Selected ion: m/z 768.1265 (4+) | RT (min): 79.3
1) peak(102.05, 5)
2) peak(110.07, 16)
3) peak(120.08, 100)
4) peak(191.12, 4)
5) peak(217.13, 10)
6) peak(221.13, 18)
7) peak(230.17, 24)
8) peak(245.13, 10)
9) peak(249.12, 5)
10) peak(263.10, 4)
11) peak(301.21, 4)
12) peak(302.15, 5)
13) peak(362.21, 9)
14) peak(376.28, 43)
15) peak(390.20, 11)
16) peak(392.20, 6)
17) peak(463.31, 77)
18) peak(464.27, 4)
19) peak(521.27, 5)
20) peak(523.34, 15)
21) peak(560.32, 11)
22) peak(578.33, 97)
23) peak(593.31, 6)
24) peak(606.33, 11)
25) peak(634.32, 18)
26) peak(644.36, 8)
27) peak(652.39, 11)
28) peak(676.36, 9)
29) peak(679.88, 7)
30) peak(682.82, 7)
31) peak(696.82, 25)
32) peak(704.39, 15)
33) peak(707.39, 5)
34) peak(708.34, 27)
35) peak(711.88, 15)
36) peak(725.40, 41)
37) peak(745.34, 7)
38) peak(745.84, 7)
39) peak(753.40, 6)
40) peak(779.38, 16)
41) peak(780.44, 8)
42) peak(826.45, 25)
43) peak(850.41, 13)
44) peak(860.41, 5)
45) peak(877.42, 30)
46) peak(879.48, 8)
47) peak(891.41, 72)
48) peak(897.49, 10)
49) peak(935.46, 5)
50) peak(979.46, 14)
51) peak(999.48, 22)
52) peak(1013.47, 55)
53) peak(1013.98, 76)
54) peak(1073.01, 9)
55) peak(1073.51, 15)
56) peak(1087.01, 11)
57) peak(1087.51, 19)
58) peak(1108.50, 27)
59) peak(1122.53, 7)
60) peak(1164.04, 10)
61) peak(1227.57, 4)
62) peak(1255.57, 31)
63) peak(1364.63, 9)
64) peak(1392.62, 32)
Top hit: [TMT6plex]-AYEDAAEEFHP[Oxidation]YIPFFATFDSK[TMT6plex]
Probability correct: 0.35
Competing matches: [TMT6plex]-AYEDAAEEFHPYIP[Oxidation]FFATFDSK[TMT6plex] (prob. 0.25)
Measured neutral mass: 3068.477 Da
Peak annotations (top candidate): 120.08 Imm-F, 578.33 y(3)+, 463.31 y(2)+, 1013.98 b(15)++ isotope, 891.41 b(13)++, 1013.47 b(15)++, 376.28 y(1)+, 725.40 y(4)+, 1392.62 b(10)+, 1255.57 b(9)+, 1108.50 b(8)+, 708.34 b(4)+, 826.45 y(5)+, 696.82 b(10)++, 230.17 tag ion, 1087.51 b(16)++ isotope, 221.13 int. TF-CO, 634.32 int. P[Oxidation]YIPF, 779.38 b(5)+, 110.07 Imm-H, 979.46 b(7)+, 850.41 b(6)+, 1087.01 b(16)++, 560.32 y(3)-H2O+, 390.20 int. P[Oxidation]YI, 217.13 int. PF-CO, 1164.04 b(18)-H2O++, 245.13 int. PF, 897.49 y(6)+, 1364.63 a(10)+, 879.48 y(6)-H2O+, 1122.53 b(17)++, 392.20 int. PFF, 593.31 b(3)+, 102.05 Imm-E, 707.39 y(4)-H2O+, 249.12 int. TF, 1227.57 a(9)+, 263.10 int. FD, 301.21 b(1)+, 464.27 b(2)+

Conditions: The sample material stems from Mus musculus. Conditions of this sample: strain: C57BL/6J; material: quadriceps muscle; extract: TiO2 phosphopeptide enrichment (acetyl-lysine flow-through); sex: female; mixed groups: young, aged, aged + Corylin, pooled reference. Proteins were digested with trypsin. Mass spectrometer: Orbitrap Fusion Lumos.